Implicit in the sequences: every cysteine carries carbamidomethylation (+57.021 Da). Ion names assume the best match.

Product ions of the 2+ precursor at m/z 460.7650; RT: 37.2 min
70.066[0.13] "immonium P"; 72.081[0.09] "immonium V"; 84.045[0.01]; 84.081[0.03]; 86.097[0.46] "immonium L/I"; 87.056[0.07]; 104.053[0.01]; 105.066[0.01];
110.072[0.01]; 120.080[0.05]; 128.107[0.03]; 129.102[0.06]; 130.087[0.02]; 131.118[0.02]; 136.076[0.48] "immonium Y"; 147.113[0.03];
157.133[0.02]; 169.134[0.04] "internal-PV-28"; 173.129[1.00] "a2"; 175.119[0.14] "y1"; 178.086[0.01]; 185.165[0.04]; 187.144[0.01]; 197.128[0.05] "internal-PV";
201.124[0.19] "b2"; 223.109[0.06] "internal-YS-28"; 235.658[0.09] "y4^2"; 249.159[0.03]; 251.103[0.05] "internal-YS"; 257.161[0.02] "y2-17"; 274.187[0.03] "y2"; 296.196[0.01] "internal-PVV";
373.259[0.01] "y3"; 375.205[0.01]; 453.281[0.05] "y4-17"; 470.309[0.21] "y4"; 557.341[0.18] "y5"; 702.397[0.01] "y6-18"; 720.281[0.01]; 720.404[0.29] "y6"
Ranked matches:
1. SLYSPVVR (99%)
Modified residues: none; Molecular formula: C42H69N11O12; Monoisotopic mass: 919.5127 Da; Precursor mass error: +3.0 ppm; Bonds covered: 6 of 7; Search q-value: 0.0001; Residues the ladder does not order: S1-L2

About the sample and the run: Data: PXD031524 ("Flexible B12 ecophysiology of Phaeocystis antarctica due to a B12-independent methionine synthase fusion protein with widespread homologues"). The sample was prepared from Phaeocystis antarctica. Proteolysis was carried out with trypsin. Acquired on Q Exactive.